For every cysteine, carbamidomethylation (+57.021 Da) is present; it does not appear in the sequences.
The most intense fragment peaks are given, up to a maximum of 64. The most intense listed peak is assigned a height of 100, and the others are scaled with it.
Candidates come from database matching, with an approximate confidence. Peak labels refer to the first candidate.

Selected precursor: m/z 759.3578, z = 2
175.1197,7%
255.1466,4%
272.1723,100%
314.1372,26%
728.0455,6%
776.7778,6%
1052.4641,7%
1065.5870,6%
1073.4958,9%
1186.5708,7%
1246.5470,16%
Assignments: y1 +R 175.1197; y2 +P 272.1723; y10 1073.4958; y11 +I 1186.5708; b12 1246.5470; y2-NH3 255.1466; b3-H2O 314.1372
Top candidate: GHHIGAQSVEDDPR, 90%
PTMs: none; Share of listed intensity explained: 87%; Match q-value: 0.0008; Source protein: Nebulin (Neb, A0A571BF58); Protein positions: 4013-4026; Protein's organism: Mus musculus; Observed mass: 1516.701 Da

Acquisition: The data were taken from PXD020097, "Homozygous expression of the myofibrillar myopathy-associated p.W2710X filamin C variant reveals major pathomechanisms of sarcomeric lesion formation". Source species: Mus musculus. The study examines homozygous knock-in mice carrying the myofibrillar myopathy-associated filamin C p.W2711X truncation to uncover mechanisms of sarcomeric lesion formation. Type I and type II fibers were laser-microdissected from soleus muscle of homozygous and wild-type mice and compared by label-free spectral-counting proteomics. Conditions of this sample: material: soleus muscle fiber sarcoplasm, laser-microdissected; extract: tryptic digest. Protease used: trypsin. The data come from Q Exactive.